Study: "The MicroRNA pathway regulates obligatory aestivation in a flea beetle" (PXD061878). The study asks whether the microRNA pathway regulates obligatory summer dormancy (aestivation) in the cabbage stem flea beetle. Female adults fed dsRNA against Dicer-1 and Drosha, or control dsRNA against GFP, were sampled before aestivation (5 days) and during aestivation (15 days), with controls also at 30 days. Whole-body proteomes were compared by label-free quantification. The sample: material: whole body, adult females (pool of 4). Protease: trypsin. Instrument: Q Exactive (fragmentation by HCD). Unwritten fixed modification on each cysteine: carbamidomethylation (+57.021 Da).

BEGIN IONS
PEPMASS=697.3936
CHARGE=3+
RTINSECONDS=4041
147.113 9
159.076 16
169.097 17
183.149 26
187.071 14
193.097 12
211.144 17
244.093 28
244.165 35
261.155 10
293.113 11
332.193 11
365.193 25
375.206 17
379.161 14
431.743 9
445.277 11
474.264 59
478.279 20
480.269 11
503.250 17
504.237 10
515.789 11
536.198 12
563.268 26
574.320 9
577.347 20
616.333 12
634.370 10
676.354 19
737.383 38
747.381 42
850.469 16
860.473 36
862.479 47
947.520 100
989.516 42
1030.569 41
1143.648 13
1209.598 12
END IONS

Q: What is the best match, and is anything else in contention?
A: INHIVGLDPALPLYELANK, 99%

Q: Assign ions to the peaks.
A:
- y1 +K, 147.113
- y2 +N, 261.155
- y3 +A, 332.193
- y4 +L, 445.277
- y5 +E, 574.320
- y6 +Y, 737.383
- y7 +L, 850.469
- y8 +P, 947.520
- y8^2, 474.264
- b3 +INH, 365.193
- b4 +I, 478.279
- b5 +V, 577.347
- b6 +G, 634.370
- b8 +LD, 862.479
- b8^2, 431.743
- b9^2 +P, 480.269
- b10 +A, 1030.569
- b10^2, 515.789
- b11 +L, 1143.648
- int(PA), 169.097
- int(LP-CO), 183.149
- int(LP), 211.144
- int(YE), 293.113
- int(PLYE), 503.250
- int(PLYEL), 616.333

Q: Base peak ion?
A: m/z 947.520 corresponds to y8, i.e. the last 8 residues (PLYELANK), charge 1+.

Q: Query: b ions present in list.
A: b3, b4, b5, b6, b8, b9, b10 and b11.